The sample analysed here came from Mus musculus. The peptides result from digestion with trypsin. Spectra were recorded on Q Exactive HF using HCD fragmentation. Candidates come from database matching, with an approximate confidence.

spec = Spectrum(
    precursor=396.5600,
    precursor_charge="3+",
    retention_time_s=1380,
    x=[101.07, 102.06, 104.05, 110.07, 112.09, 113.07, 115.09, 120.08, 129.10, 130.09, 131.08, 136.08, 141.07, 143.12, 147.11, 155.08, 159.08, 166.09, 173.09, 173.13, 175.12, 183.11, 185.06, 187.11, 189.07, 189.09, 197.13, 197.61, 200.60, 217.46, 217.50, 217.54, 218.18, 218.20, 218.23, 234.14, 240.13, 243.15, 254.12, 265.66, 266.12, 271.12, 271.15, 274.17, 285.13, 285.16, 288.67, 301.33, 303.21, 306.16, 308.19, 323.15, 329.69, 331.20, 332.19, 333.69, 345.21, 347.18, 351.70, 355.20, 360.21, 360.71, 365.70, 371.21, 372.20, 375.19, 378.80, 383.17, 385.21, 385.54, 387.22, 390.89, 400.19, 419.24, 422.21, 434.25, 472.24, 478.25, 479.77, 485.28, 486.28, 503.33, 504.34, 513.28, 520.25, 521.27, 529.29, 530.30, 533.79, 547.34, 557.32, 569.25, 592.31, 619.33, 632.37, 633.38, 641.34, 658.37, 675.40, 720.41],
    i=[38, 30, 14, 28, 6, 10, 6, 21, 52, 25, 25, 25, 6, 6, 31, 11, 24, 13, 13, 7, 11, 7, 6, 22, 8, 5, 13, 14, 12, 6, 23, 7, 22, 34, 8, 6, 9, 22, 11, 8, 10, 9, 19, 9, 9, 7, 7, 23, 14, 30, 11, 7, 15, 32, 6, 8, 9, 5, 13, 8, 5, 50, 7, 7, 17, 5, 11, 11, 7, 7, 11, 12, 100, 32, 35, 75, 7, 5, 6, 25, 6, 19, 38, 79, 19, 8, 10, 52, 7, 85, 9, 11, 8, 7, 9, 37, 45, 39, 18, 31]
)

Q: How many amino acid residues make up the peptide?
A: The peptide has 9 residues.

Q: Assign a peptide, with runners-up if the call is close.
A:
- NRELQIMRK (prob. 99%)

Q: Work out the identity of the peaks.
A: [(400.19, "b3"), (547.34, "y4"), (513.28, "b4"), (434.25, "y3"), (129.10, "y1-H2O"), (641.34, "b5"), (658.37, "y5-NH3"), (101.07, "Imm-Q"), (147.11, "y1"), (102.06, "Imm-E"), (130.09, "y1-NH3"), (485.28, "a4"), (271.15, "b2"), (675.40, "y5"), (372.20, "a3"), (329.69, "y5-NH3²⁺"), (104.05, "Imm-M"), (303.21, "y2"), (390.89, "precursor-NH3³⁺"), (200.60, "b3²⁺"), (383.17, "b3-NH3"), (254.12, "b2-NH3"), (529.29, "int. QIMR"), (274.17, "y4²⁺"), (265.66, "y4-NH3²⁺"), (112.09, "Imm-R-NH3"), (486.28, "int. LQIM")]

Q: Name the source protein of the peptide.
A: Glycogen synthase kinase-3 alpha (Gsk3a, Q2NL51), residues 158 to 166; the same sequence is also encoded elsewhere (other genes: 1).

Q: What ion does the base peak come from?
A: m/z 400.19 is b3: the first 3 residues (NRE), charge 1+.

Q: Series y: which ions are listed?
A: y1, y2, y3, y4 and y5.